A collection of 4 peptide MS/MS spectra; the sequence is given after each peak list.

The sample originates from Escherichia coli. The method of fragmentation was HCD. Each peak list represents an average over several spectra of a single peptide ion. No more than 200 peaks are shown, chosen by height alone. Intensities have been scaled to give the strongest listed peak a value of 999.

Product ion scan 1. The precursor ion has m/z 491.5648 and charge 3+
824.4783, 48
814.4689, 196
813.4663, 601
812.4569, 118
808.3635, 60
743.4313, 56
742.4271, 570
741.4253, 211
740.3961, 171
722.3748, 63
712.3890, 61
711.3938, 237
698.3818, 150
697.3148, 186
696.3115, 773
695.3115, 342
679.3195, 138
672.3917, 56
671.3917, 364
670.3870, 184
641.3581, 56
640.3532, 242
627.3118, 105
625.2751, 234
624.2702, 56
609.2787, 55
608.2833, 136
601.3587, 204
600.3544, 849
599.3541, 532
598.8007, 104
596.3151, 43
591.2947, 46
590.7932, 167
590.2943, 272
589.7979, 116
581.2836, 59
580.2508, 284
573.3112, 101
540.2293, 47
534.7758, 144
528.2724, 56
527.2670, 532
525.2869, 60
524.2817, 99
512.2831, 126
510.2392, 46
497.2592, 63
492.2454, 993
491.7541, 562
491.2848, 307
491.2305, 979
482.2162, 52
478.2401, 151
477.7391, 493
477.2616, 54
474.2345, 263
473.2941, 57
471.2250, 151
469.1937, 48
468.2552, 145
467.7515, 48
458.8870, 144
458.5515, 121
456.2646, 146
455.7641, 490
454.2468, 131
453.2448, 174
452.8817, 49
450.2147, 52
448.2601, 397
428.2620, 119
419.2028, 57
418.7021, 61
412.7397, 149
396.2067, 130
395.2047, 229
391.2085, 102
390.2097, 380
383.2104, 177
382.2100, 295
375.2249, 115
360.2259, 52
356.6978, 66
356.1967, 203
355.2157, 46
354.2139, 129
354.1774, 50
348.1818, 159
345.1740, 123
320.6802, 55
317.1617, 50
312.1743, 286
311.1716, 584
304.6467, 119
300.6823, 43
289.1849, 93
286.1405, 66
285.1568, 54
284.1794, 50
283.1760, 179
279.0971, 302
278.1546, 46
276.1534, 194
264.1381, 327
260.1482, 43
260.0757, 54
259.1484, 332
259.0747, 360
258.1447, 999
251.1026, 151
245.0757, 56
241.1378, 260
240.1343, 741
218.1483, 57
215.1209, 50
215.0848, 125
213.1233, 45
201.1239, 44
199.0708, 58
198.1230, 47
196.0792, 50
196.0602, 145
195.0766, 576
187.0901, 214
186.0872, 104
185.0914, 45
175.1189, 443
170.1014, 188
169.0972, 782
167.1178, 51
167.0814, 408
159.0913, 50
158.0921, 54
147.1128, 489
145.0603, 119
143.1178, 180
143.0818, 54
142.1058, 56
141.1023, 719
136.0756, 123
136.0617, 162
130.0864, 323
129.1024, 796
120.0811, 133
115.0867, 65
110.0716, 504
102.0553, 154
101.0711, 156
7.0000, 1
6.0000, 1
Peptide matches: {"EM(ox)QDELALHSQR": "99%"}
Fragment matches:
175.1189 y1
390.2097 y3
527.2670 y4
264.1381 y4^2
640.3532 y5
320.6802 y5^2
711.3938 y6
356.1967 y6^2
824.4783 y7
412.7397 y7^2
477.2616 y8^2
534.7758 y9^2
598.8007 y10^2
158.0921 y1-NH3
510.2392 y4-NH3
468.2552 y8-H2O^2
589.7979 y10-H2O^2
590.2943 y10-NH3^2
259.0747 b2-H2O
102.0553 a1
101.0711 imm(Q)
110.0716 imm(H)
260.0757 b2-H2O iso1
356.6978 y6^2 iso1
391.2085 y3 iso1
528.2724 y4 iso1
590.7932 y10-NH3^2 iso1
591.2947 y10-NH3^2 iso2
641.3581 y5 iso1
712.3890 y6 iso1

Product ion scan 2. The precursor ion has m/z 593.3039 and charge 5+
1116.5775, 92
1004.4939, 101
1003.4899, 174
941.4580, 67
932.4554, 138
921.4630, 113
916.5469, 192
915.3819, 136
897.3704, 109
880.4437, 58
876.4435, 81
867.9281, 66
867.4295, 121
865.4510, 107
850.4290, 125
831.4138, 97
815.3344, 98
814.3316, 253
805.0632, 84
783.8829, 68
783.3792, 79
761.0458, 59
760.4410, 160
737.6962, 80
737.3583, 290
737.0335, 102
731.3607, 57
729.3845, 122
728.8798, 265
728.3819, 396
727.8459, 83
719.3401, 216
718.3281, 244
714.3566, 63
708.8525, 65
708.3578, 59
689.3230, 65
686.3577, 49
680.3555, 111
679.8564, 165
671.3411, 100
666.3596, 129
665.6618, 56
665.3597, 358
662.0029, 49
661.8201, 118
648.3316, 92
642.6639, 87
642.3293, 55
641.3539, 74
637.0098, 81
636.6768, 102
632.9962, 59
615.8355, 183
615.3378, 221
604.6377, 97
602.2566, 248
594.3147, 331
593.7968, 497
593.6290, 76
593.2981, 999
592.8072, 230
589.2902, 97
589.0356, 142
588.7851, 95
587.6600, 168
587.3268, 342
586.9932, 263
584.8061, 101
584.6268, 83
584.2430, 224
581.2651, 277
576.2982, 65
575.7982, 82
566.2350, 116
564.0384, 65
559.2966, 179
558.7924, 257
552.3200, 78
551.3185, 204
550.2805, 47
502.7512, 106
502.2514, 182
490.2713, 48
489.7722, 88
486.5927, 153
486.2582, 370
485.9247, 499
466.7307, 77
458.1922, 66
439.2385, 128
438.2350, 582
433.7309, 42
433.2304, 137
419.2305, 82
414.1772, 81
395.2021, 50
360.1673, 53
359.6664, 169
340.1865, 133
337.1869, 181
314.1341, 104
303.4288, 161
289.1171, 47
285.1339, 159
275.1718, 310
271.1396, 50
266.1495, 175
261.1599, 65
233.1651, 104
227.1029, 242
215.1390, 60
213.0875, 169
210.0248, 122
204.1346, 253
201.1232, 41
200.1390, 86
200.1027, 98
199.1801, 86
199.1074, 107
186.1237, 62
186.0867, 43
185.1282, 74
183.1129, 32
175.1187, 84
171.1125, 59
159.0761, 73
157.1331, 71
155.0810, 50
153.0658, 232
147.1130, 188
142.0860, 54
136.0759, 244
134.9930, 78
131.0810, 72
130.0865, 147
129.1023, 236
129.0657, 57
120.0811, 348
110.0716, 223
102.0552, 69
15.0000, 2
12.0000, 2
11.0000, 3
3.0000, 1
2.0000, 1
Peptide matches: {"EIRIESHLGDGDDKVFLSAGSANIYAGK": "99%"}
Fragment matches:
147.1130 y1
204.1346 y2
275.1718 y3
438.2350 y4
551.3185 y5
665.3597 y6
865.4510 b7
433.2304 b7^2
489.7722 b8^2
575.7982 b10^2
661.8201 b12^2
783.3792 b14^2
604.6377 b16^3
642.3293 b17^3
671.3411 b18^3
129.1023 y1-H2O
130.0865 y1-NH3
186.1237 y2-H2O
648.3316 y6-NH3
102.0552 a1
215.1390 a2
593.2981 precursor^5
395.2021 int. SHLG
419.2305 int. FLSA
490.2713 int. DKVF
110.0716 imm(H)
120.0811 imm(F)
136.0759 imm(Y)
433.7309 b7^2 iso1
439.2385 y4 iso1
552.3200 y5 iso1
576.2982 b10^2 iso1
642.6639 b17^3 iso1
666.3596 y6 iso1
783.8829 b14^2 iso1

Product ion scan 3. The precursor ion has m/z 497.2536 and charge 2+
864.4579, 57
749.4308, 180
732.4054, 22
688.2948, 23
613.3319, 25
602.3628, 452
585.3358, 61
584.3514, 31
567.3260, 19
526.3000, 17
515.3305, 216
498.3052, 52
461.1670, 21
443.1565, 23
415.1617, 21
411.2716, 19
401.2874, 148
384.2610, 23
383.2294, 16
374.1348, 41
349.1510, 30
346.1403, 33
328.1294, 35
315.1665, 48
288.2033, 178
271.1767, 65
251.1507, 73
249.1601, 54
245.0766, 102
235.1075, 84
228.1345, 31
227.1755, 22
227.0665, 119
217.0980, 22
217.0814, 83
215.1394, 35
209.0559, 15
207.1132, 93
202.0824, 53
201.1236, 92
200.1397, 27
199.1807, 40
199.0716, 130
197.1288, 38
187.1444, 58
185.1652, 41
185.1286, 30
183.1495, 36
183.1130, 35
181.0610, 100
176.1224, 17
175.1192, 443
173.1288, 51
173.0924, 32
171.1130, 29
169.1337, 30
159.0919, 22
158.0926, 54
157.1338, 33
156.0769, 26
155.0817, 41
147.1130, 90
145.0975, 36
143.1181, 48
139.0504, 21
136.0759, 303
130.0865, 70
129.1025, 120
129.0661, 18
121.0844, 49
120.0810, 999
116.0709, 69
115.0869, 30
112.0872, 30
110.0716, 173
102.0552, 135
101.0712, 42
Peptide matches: {"EDFSNLIR": "99%"}
Fragment matches:
175.1192 y1
288.2033 y2
401.2874 y3
515.3305 y4
602.3628 y5
749.4308 y6
864.4579 y7
245.0766 b2
158.0926 y1-NH3
271.1767 y2-NH3
384.2610 y3-NH3
584.3514 y5-H2O
585.3358 y5-NH3
732.4054 y6-NH3
227.0665 b2-H2O
374.1348 b3-H2O
461.1670 b4-H2O
688.2948 b6-H2O
102.0552 a1
217.0814 a2
199.1807 int. LI-CO
200.1397 int. NL-CO
202.0824 int. SN
207.1132 int. FS-CO
217.0980 int. FS-H2O
227.1755 int. LI
228.1345 int. NL
235.1075 int. FS
315.1665 int. SNL
349.1510 int. FSN
112.0872 imm(R-NH3)
120.0810 imm(F)
121.0844 imm(F) iso1
176.1224 y1 iso1

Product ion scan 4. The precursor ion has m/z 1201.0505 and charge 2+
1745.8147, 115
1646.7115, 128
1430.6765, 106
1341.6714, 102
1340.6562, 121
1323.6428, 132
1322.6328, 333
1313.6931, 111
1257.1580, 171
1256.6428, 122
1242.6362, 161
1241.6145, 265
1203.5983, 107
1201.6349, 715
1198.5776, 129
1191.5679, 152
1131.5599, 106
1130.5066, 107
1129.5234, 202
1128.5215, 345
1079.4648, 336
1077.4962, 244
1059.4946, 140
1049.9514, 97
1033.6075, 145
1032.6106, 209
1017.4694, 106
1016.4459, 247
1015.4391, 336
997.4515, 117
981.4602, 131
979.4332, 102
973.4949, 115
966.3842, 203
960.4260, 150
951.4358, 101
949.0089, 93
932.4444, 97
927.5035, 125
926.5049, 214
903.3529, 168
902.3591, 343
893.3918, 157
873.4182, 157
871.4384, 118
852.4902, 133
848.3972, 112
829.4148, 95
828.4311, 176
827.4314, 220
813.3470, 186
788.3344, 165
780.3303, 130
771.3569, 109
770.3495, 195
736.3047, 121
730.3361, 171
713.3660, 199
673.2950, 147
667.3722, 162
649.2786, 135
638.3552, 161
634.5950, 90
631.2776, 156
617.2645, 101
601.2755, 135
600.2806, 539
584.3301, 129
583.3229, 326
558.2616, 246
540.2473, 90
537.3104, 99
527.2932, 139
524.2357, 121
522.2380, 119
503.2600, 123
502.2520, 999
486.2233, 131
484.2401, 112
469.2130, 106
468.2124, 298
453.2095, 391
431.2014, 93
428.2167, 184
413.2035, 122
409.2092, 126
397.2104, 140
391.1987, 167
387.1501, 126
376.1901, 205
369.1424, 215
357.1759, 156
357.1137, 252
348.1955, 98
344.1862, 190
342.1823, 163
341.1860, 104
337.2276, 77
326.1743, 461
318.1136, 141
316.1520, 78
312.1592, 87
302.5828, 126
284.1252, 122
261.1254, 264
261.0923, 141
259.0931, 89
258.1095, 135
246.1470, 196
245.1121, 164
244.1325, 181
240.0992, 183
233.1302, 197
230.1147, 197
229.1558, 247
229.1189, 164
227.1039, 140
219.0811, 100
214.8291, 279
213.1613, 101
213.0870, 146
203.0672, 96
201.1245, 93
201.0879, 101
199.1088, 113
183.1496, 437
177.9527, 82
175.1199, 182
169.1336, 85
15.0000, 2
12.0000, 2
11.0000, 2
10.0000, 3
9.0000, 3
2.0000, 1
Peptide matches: {"EQEVYMGEIPLMTDN(deam)GTFVIN": "90%"}
Fragment matches:
246.1470 y2
981.4602 y9
1322.6328 y12
258.1095 b2
387.1501 b3
486.2233 b4
649.2786 b5
780.3303 b6
966.3842 b8
1079.4648 b9
229.1189 y2-NH3
240.0992 b2-H2O
369.1424 b3-H2O
468.2124 b4-H2O
631.2776 b5-H2O
230.1147 a2
469.2130 b4-H2O iso1
1323.6428 y12 iso1